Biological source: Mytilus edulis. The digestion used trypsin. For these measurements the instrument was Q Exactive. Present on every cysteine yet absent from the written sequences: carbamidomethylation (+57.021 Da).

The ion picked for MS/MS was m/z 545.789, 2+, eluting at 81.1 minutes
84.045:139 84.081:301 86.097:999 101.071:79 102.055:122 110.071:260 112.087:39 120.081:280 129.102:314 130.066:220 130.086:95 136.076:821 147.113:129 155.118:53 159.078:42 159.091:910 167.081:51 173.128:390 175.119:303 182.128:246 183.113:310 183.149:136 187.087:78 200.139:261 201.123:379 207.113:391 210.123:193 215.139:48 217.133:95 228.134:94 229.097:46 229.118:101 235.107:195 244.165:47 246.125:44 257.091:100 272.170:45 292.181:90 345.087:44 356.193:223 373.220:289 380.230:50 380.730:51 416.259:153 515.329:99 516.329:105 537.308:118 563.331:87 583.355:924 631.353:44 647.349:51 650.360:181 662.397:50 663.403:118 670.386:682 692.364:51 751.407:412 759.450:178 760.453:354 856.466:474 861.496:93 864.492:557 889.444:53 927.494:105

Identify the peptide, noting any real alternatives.
YAWSPLPTR
Est. probability: 99%
Lower-ranked matches: none in contention

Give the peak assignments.
| m/z | ion |
|---|---|
| 175.119 | y(1) |
| 373.220 | y(3) |
| 583.355 | y(5) |
| 292.181 | y(5)^2 |
| 670.386 | y(6) |
| 856.466 | y(7) |
| 235.107 | b(2) |
| 356.193 | y(3)-NH3 |
| 207.113 | a(2) |
| 86.097 | immonium L/I |
| 112.087 | immonium R-NH3 |
| 136.076 | immonium Y |
| 159.091 | immonium W |